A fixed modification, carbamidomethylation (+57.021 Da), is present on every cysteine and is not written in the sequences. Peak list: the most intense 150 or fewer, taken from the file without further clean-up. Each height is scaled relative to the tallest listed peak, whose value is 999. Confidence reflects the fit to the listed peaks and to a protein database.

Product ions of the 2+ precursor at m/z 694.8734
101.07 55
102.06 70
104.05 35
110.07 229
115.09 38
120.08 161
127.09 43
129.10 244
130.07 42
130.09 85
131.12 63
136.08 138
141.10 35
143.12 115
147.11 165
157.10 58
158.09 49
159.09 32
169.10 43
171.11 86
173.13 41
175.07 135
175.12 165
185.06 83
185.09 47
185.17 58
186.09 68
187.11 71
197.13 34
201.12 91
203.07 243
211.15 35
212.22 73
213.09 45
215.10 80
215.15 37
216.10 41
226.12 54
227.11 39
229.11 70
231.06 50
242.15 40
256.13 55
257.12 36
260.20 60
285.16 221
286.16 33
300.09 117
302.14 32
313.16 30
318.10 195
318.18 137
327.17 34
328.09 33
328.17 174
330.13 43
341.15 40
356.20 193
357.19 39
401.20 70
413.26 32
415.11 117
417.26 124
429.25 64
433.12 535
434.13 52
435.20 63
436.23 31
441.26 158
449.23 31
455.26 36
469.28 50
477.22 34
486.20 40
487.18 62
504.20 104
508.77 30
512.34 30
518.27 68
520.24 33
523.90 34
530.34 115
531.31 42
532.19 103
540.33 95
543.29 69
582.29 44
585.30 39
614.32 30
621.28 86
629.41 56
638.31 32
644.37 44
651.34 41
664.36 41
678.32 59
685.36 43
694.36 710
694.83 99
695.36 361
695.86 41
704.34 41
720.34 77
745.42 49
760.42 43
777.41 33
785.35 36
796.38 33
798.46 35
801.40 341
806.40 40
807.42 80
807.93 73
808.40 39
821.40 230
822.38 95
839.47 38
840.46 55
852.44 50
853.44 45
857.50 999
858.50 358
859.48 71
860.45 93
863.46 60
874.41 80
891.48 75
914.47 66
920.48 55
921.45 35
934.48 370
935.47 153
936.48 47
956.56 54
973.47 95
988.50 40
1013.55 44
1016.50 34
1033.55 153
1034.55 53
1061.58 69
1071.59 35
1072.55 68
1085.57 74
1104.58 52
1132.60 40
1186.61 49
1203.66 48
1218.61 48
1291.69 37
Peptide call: AVNAVLTVADMER - 0.99
Mods: none
Molecular formula: C58H101N17O20S
Monoisotopic mass: 1387.7129 Da
Precursor mass error: +13.9 ppm
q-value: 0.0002
Order taken from the database: A1-V2, A9-D10
Peak labels: 102.06 imm E | 104.05 imm M | 143.12 a2 | 158.09 y1-NH3 | 171.11 b2 | 175.12 y1 | 285.16 b3 | 286.16 y2-H2O | 356.20 b4 | 435.20 y3 | 455.26 b5 | 508.77 y9-NH3^2+ | 621.28 y5 | 720.34 y6 | 821.40 y7 | 934.48 y8 | 935.47 y8 isotope | 936.48 y8 2nd isotope | 1033.55 y9 | 1034.55 y9 isotope | 1085.57 b11 | 1104.58 y10 | 1218.61 y11

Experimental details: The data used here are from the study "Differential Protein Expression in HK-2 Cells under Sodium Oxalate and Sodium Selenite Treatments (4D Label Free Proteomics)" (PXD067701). Sample source (organism): Homo sapiens. Sample details: strain: HK-2; material: cells. Enzymatic digestion was performed using trypsin. Instrument: Q Exactive (fragmentation by HCD).